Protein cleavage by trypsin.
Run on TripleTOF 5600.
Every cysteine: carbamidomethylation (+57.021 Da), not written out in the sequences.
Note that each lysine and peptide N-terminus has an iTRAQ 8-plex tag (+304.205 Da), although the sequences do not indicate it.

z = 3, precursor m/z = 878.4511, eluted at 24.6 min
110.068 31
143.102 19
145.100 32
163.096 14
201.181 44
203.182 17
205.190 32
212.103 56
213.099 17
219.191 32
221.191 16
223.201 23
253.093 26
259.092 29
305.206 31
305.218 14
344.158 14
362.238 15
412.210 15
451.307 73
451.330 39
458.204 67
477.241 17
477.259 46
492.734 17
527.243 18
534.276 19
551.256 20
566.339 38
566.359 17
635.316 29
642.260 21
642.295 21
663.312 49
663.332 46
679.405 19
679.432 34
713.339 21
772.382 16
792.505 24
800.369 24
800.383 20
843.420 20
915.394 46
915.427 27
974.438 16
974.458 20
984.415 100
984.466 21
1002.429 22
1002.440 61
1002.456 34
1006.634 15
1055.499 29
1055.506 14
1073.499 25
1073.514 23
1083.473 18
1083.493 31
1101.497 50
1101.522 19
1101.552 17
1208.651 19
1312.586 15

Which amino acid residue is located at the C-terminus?
K (lysine).

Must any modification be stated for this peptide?
None to report.

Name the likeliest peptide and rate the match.
- GDGEHDSVPNLSDDVLLDK | very strong, 99%

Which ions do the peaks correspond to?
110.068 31 imm. H
143.102 19 ?
145.100 32 ?
163.096 14 ?
201.181 44 ?
203.182 17 ?
205.190 32 ?
212.103 56 ?
213.099 17 ?
219.191 32 ?
221.191 16 ?
223.201 23 ?
253.093 26 ?
259.092 29 ?
305.206 31 ?
305.218 14 ?
344.158 14 ?
362.238 15 b1
412.210 15 ?
451.307 73 y1
451.330 39 ?
458.204 67 b6++
477.241 17 ?
477.259 46 b2
492.734 17 ?
527.243 18 int PNLSD
534.276 19 b3
551.256 20 b8++
566.339 38 y2
566.359 17 ?
635.316 29 ?
642.260 21 ?
642.295 21 ?
663.312 49 ?
663.332 46 b4
679.405 19 ?
679.432 34 y3
713.339 21 b11++
772.382 16 a5
792.505 24 y4
800.369 24 ?
800.383 20 b5
843.420 20 ?
915.394 46 ?
915.427 27 b6
974.438 16 a7
974.458 20 ?
984.415 100 b7-H2O
984.466 21 ?
1002.429 22 ?
1002.440 61 b7
1002.456 34 ?
1006.634 15 ?
1055.499 29 ?
1055.506 14 ?
1073.499 25 ?
1073.514 23 a8
1083.473 18 ?
1083.493 31 b8-H2O
1101.497 50 ?
1101.522 19 b8
1101.552 17 ?
1208.651 19 y8
1312.586 15 b10

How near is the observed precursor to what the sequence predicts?
From the calculated m/z, 878.4553, an error of -4.8 ppm follows.

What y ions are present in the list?
y1, y2, y3, y4 and y8.